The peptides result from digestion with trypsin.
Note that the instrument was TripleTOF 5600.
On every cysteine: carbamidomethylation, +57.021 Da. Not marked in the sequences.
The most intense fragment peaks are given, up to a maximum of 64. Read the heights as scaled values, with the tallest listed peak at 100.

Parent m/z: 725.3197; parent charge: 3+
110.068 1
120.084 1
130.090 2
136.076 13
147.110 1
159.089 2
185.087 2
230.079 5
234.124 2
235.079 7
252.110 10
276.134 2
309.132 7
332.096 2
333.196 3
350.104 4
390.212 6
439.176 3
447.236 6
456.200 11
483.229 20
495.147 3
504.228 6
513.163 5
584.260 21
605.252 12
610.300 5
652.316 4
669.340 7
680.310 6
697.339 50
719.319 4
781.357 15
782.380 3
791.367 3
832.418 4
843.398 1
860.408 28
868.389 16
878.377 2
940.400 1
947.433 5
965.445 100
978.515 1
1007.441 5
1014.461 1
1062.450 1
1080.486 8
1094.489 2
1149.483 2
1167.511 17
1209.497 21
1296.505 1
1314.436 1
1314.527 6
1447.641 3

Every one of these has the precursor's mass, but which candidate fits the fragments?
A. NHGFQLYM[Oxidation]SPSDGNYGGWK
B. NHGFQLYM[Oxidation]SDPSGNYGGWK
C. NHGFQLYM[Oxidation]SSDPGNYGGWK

B
Looking at matched b and y ions, we get 18 for A, 23 for B and 18 for C.

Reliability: 0.99
Fragment matches:
* 965.445 = y9+
* 697.339 = b6+
* 860.408 = b7+
* 1209.497 = b10+
* 584.260 = b5+
* 483.229 = y9++
* 1167.511 = y11+
* 868.389 = y8+
* 781.357 = y7+
* 136.076 = immonium Y
* 605.252 = b10++
* 456.200 = b4+
* 252.110 = b2+
* 1080.486 = y10+
* 235.079 = b2-NH3+
* 309.132 = b3+
* 504.228 = b8++
* 390.212 = y3+
* 680.310 = b6-NH3+
* 1314.527 = y12+
* 447.236 = y4+
* 947.433 = y9-H2O+
* 610.300 = y5+
* 513.163 = int(YM[Oxidation]SD)
* 1007.441 = b8+
* 719.319 = precursor-H2O+++
* 350.104 = int(M[Oxidation]SD)
* 439.176 = b4-NH3+
* 333.196 = y2+
* 159.089 = immonium W
* 276.134 = int(FQ)
* 1094.489 = b9+
* 1149.483 = y11-H2O+
* 147.110 = y1+
* 1062.450 = y10-H2O+